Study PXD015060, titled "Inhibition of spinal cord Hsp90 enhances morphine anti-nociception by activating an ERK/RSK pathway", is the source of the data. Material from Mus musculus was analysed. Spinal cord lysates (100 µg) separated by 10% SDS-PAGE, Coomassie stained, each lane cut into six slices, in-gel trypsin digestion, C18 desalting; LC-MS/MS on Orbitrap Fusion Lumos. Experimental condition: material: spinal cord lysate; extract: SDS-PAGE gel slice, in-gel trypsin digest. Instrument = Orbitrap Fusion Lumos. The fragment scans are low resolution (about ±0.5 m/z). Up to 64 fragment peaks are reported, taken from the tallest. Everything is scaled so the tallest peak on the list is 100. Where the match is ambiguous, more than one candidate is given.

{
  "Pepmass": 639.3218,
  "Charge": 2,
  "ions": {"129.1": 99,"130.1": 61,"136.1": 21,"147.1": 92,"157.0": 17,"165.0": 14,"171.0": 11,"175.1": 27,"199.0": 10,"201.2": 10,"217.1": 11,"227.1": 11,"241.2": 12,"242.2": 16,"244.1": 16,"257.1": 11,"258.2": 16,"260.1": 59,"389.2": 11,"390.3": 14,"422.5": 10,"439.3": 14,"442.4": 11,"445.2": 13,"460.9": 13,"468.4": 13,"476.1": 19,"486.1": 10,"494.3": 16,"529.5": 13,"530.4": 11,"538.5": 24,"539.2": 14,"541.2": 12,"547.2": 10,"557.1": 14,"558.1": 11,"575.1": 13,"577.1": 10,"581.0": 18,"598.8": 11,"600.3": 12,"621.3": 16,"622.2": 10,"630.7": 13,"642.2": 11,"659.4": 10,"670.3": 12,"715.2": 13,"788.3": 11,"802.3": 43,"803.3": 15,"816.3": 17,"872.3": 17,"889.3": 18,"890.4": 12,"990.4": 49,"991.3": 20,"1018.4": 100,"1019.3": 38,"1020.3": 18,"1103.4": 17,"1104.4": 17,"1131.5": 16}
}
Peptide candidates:
1. QLIEHT(+79.97)SKNK (toss-up, 40%)
2. MKETVEGLQDK (long shot, 20%)
3. QLIEHTS(+79.97)KNK (long shot, 10%)
Measured neutral mass: 1276.629 Da
Fragment assignments (first sequence): 147.1 y(1), 389.2 y(3), 476.1 y(4), 242.2 b(2), 621.3 b(5), 802.3 b(6), 889.3 b(7), 1131.5 b(9), 129.1 y(1)-H2O, 244.1 y(2)-NH3, 872.3 b(7)-NH3, 803.3 b(6) isotope, 890.4 b(7) isotope